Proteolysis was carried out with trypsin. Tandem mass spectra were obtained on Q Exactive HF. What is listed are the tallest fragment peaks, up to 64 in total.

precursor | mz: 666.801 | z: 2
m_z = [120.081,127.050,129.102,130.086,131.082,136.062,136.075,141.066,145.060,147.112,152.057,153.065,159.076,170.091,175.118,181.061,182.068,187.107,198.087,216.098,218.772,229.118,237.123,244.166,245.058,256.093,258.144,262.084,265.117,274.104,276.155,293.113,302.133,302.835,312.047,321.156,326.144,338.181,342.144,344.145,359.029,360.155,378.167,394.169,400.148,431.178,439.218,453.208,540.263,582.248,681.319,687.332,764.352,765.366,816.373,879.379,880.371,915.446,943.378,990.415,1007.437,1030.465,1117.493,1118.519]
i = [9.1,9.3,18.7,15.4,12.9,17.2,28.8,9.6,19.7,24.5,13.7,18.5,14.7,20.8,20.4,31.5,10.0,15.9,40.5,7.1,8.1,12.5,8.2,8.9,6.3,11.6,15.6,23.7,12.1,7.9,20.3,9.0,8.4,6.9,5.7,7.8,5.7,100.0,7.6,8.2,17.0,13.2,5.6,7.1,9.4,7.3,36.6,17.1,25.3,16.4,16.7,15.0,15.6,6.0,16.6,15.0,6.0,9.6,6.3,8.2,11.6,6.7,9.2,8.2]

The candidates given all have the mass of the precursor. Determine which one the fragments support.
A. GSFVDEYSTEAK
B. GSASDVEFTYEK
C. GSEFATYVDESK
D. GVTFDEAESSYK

Answer: B

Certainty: high, 99%
Matched peaks:
mz,ion
198.087,b(3)-H2O
439.218,y(3)
136.075,immonium Y
540.263,y(4)
147.112,y(1)
276.155,y(2)
145.060,b(2)
129.102,y(1)-H2O
816.373,y(6)
258.144,y(2)-H2O
130.086,y(1)-NH3
687.332,y(5)
360.155,internal-EFT-H2O
256.093,internal-ASD-H2O
915.446,y(7)
400.148,b(5)-H2O
127.050,b(2)-H2O
1117.493,y(9)
120.081,immonium F
302.133,internal-SDV
344.145,internal-DVE
274.104,internal-ASD
431.178,internal-SDVE
216.098,b(3)
1030.465,y(8)
378.167,internal-EFT
Probable co-eluting peptide: NM[+15.9949]QDM[+15.9949]VEDYR, 2+, precursor 666.76. Ions: y(1) 175.118, b(2) 262.084, y(2) 338.181, y(3) 453.208, y(4) 582.248, y(5) 681.319, y(7) 943.378